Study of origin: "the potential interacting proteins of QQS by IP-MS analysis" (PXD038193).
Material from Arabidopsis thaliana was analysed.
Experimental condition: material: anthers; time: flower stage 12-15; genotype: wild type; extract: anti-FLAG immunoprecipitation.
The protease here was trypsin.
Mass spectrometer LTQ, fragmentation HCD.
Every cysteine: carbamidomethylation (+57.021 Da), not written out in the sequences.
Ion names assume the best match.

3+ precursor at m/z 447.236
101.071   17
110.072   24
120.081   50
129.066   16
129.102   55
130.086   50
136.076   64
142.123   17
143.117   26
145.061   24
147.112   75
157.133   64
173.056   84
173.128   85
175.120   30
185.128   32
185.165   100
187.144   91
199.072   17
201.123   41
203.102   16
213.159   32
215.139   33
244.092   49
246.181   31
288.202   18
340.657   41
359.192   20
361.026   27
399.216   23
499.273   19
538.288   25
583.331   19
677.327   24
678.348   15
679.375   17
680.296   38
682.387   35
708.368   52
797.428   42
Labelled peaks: 147.112: y1 +K, 797.428: y7, 399.216: y7^2+, 499.273: y9^2+ +SL, 173.056: b2 +DG, 244.092: b3 +A, 129.102: y1-18, 130.086: y1-17, 145.061: a2, 359.192: SLSA internal, 101.071: imm. Q, 110.072: imm. H
Best candidate: DGAVSLSANHLQK
Confidence: 90%
Calculated mass: 1338.6892 Da
Intensity explained: 31%
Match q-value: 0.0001
Neutral mass: 1338.686 Da
Order not shown by the fragments: D1-G2, S5-L6, S7-Q12